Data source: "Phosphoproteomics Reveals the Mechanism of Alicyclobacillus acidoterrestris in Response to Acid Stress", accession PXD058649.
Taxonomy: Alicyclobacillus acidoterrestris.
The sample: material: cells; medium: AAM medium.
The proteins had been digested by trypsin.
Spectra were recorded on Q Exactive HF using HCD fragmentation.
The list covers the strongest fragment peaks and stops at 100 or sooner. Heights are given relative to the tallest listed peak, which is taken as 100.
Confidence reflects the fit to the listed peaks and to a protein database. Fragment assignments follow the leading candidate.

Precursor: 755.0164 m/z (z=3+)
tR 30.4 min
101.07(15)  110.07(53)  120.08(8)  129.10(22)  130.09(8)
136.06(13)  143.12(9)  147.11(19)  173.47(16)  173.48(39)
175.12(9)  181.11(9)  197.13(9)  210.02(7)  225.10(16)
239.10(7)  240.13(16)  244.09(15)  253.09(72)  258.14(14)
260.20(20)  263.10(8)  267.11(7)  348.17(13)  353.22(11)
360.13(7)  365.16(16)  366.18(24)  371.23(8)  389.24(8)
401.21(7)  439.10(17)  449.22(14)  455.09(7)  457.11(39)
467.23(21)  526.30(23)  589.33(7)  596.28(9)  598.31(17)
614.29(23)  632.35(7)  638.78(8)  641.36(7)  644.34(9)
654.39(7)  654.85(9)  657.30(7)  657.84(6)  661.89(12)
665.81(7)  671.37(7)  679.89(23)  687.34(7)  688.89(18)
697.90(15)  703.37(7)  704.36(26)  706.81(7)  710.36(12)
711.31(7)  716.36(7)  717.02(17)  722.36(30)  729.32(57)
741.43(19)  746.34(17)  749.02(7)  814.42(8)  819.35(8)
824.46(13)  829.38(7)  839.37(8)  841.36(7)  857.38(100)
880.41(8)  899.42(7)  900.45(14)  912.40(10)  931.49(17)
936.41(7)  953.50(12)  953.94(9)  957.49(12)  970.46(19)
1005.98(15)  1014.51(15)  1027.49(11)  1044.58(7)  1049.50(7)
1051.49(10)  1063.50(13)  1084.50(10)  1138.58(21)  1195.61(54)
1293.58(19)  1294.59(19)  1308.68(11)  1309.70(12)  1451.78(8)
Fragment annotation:
147.11	y1
260.20	y2
389.24	y3
526.30	y4
654.39	y5
741.43	y6
1051.49	y8
1293.58	y11
1005.98	y17++
1063.50	y18++
253.09	b2
366.18	b3
467.23	b4
614.29	b5
729.32	b6
365.16	b6++
857.38	b7
970.46	b8
1027.49	b9
1084.50	b10
129.10	y1-H2O
130.09	y1-NH3
371.23	y3-H2O
824.46	y7-H3PO4
953.50	y8-H3PO4
1138.58	y10-H3PO4
1195.61	y11-H3PO4
598.31	y11-H3PO4++
638.78	y11-NH3++
1308.68	y12-H3PO4
654.85	y12-H3PO4++
900.45	y16-H3PO4++
1014.51	y18-H3PO4++
348.17	b3-H2O
449.22	b4-H2O
596.28	b5-H2O
711.31	b6-H2O
839.37	b7-H2O
225.10	a2
829.38	a7
722.36	precursor-H3PO4+++
749.02	precursor-H2O+++
244.09	internal DQ
263.10	internal FD
267.11	internal HE
101.07	Q immonium
110.07	H immonium
120.08	F immonium
1294.59	y11 isotope
1309.70	y12-H3PO4 isotope
Proposed peptide: HDITFDQIGGQET[+79.9663]SKHELK 90% / HDITFDQIGGQETS[+79.9663]KHELK 10%
The peaks do not settle the modification site.
Mods: phosphorylation on T13; Molecular formula: C94H148N27O36P; Calculated monoisotopic mass: 2262.0318 Da; Error: -2.0 ppm; Protein match: AAA family ATPase (K1I37_11405, A0A9E6ZHH1); Protein's organism: Alicyclobacillus acidoterrestris; Residues whose order the peaks leave open: E12-T13